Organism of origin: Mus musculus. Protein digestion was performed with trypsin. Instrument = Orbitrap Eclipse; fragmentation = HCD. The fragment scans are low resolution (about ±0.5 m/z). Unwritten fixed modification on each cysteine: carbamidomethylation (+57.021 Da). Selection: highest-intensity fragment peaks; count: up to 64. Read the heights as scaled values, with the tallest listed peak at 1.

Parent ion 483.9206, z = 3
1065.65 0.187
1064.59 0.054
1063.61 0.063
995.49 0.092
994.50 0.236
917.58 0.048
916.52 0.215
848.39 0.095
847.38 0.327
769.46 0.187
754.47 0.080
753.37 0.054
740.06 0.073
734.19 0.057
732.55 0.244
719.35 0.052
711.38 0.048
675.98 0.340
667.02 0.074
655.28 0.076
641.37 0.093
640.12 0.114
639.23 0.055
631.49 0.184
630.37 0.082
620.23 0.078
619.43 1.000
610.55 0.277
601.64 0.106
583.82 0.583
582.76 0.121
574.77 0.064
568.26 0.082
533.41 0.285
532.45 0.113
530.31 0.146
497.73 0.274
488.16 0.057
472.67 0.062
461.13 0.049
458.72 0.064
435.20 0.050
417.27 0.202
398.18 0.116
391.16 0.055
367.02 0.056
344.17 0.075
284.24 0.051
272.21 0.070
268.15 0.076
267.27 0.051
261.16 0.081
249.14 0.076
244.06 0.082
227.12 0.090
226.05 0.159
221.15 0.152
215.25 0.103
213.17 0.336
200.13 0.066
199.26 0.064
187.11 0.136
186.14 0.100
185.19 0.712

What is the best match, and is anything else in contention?
ATLTFFNSAVHNK
Estimated confidence: 0.99

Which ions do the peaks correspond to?
y2	261.16
y3	398.18
y8^2	458.72
y9^2	532.45
y5	568.26
y10^2	582.76
y11-H2O^2	630.37
y6	655.28
y7	769.46
y8	916.52
y8 13C	917.58
y9	1063.61

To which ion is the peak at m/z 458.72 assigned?
What appears at m/z 458.72 is y8^2, namely the last 8 residues (FNSAVHNK), charge 2+.

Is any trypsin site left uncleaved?
The peptide contains none.